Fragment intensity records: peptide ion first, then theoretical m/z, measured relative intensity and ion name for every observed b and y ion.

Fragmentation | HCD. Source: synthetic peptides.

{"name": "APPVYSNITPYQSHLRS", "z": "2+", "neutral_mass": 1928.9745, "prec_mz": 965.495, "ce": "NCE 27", "m_z": [169.097,262.151,266.150,365.218,375.235,512.294,528.282,599.326,615.314,727.385,729.357,783.389,842.441,881.450,890.448,912.973,929.976,943.488,987.501,1088.548,1201.632,1203.604,1315.675,1402.707,1565.771,1664.839,1761.892], "height": [46.00,9.00,27.00,30.00,7.00,10.00,35.01,14.00,12.00,7.00,9.00,6.00,35.01,25.00,4.00,7.00,100.00,34.01,95.02,77.00,17.00,3.00,16.00,40.99,23.00,3.00,29.00], "annotation": ["b(2)","y(2)","b(3)","b(4)","y(3)","y(4)","b(5)","y(5)","b(6)","y(6)","b(7)","y(13)^2+","b(8)","y(15)^2+","y(7)","b(16)^2+","y(16)^2+","b(9)","y(8)","y(9)","y(10)","b(11)","y(11)","y(12)","y(13)","y(14)","y(15)"]}

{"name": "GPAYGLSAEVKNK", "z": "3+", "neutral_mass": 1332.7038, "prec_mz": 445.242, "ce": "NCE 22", "m_z": [147.113,155.081,226.119,244.663,261.156,344.703,388.219,389.182,389.251,444.761,473.272,488.319,554.803,559.287,590.322,617.362,638.848,646.320,688.399,775.431,945.536], "height": [1.00,21.00,16.00,3.00,2.00,2.00,7.00,4.00,3.00,6.00,45.00,4.00,58.98,2.00,100.00,4.00,1.00,1.00,5.00,9.00,4.00], "annotation": ["y(1)","b(2)","b(3)","y(4)^2+","y(2)","y(6)^2+","y(7)^2+","b(4)","y(3)","y(8)^2+","y(9)^2+","y(4)","y(10)^2+","b(6)","y(11)^2+","y(5)","y(12)^2+","b(7)","y(6)","y(7)","y(9)"]}

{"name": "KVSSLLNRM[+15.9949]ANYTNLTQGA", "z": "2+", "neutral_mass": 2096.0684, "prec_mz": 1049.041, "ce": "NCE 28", "m_z": [228.171,275.135,315.203,376.183,489.267,515.319,603.310,628.403,697.366,704.357,747.890,804.912,861.454,867.421,898.547,911.978,976.007,1004.518,1045.582,1116.619,1230.662,1494.773], "height": [4.25,37.23,6.38,40.43,11.70,6.38,12.77,12.77,7.45,15.95,24.46,72.36,100.00,6.38,13.83,94.68,93.60,38.31,7.45,11.70,11.70,7.45], "annotation": ["b(2)","y(3)","b(3)","y(4)","y(5)","b(5)","y(6)","b(6)","b(12)^2+","y(7)","b(13)^2+","b(14)^2+","b(15)^2+","y(8)","b(8)","b(16)^2+","b(17)^2+","b(18)^2+","b(9)","b(10)","b(11)","b(13)"]}

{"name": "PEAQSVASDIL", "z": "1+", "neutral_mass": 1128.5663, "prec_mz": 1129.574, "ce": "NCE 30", "m_z": [227.103,298.140,426.198,513.230,612.299,683.336,770.368,885.395,998.479], "height": [50.98,75.00,100.00,40.99,27.00,22.00,6.00,62.01,13.00], "annotation": ["b(2)","b(3)","b(4)","b(5)","b(6)","b(7)","b(8)","b(9)","b(10)"]}

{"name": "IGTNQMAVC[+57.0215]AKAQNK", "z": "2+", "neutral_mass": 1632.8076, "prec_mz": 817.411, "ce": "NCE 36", "m_z": [147.113,171.113,261.156,272.160,386.203,389.214,460.251,514.262,588.346,645.302,659.383,732.358,819.414,918.483,989.520,1120.560], "height": [25.00,26.46,57.37,13.23,11.77,8.83,85.30,10.30,45.58,8.83,32.35,25.00,88.23,63.23,100.00,48.54], "annotation": ["y(1)","b(2)","y(2)","b(3)","b(4)","y(3)","y(4)","b(5)","y(5)","b(6)","y(6)","y(13)^2+","y(7)","y(8)","y(9)","y(10)"]}

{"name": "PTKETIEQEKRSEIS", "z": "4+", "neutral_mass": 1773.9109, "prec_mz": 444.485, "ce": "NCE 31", "m_z": [106.050,199.108,219.134,228.626,279.150,326.173,327.203,335.692,360.206,400.213,424.727,435.209,447.577,456.245,464.243,476.588,488.757,519.602,526.277,553.278,557.293,559.960,591.310,609.820,660.344,670.377,714.378,719.405,724.865,778.899,788.912,799.420,848.447], "height": [100.00,20.00,7.00,9.00,6.00,2.00,9.00,7.00,6.00,14.00,3.00,9.00,2.00,12.00,6.00,8.00,7.00,93.02,8.00,36.01,37.99,20.00,6.00,14.00,11.00,4.00,3.00,5.00,16.00,22.00,2.00,3.00,3.00], "annotation": ["y(1)","b(2)","y(2)","b(4)^2+","b(5)^2+","y(8)^3+","b(3)","b(6)^2+","y(6)^2+","b(7)^2+","y(7)^2+","y(4)","b(11)^3+","b(4)","b(8)^2+","b(12)^3+","y(8)^2+","b(13)^3+","y(13)^3+","y(9)^2+","b(5)","y(14)^3+","y(5)","y(10)^2+","y(11)^2+","b(6)","b(12)^2+","y(6)","y(12)^2+","b(13)^2+","y(13)^2+","b(7)","y(7)"]}

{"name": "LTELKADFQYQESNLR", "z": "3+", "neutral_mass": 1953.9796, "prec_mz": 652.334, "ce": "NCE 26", "m_z": [175.119,215.139,288.203,344.182,373.693,402.246,455.225,457.266,459.750,489.278,523.779,585.361,592.788,605.311,618.321,656.398,669.340,733.862,746.379,749.868,771.425,806.410,870.931,909.442,918.493,921.455,1037.501,1046.552,1184.569,1209.615,1299.596,1370.634], "height": [7.00,36.01,4.00,11.00,10.00,8.00,18.99,7.00,3.00,49.00,18.01,3.00,1.00,7.00,100.00,4.00,4.00,4.00,95.02,14.00,11.00,18.01,58.98,85.99,25.00,37.99,6.00,48.00,1.00,11.00,1.00,4.00], "annotation": ["y(1)","b(2)","y(2)","b(3)","y(6)^2+","y(3)","y(7)^2+","b(4)","b(8)^2+","y(4)","b(9)^2+","b(5)","y(9)^2+","b(10)^2+","y(5)","b(6)","b(11)^2+","b(12)^2+","y(6)","y(12)^2+","b(7)","y(13)^2+","y(14)^2+","y(7)","b(8)","y(15)^2+","y(8)","b(9)","y(9)","b(10)","y(10)","y(11)"]}

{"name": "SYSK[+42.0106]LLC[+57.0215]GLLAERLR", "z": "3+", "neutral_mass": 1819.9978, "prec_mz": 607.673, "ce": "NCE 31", "m_z": [175.119,251.103,288.203,338.135,379.238,444.304,464.290,544.306,600.848,657.390,742.443,785.958,867.490,927.573], "height": [4.00,12.00,1.00,2.00,1.00,3.00,4.00,15.00,37.99,60.01,22.00,100.00,2.00,1.00], "annotation": ["y(1)","b(2)","y(2)","b(3)","y(6)^2+","y(3)","y(8)^2+","y(9)^2+","y(10)^2+","y(11)^2+","y(12)^2+","y(13)^2+","y(14)^2+","y(8)"]}

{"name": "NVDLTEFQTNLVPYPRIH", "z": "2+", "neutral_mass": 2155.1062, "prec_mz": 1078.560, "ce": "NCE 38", "m_z": [156.077,214.119,269.161,329.146,425.262,442.230,522.315,543.277,672.320,685.378,782.431,819.388,881.499,947.447,994.583,1108.626,1209.674,1337.732,1484.801,1613.844,1714.891,1827.975,1943.002], "height": [12.00,41.99,6.00,45.00,2.00,5.00,27.00,4.00,4.00,6.00,100.00,2.00,23.00,1.00,8.00,12.00,18.99,13.00,15.00,9.00,8.00,1.00,1.00], "annotation": ["y(1)","b(2)","y(2)","b(3)","y(3)","b(4)","y(4)","b(5)","b(6)","y(5)","y(6)","b(7)","y(7)","b(8)","y(8)","y(9)","y(10)","y(11)","y(12)","y(13)","y(14)","y(15)","y(16)"]}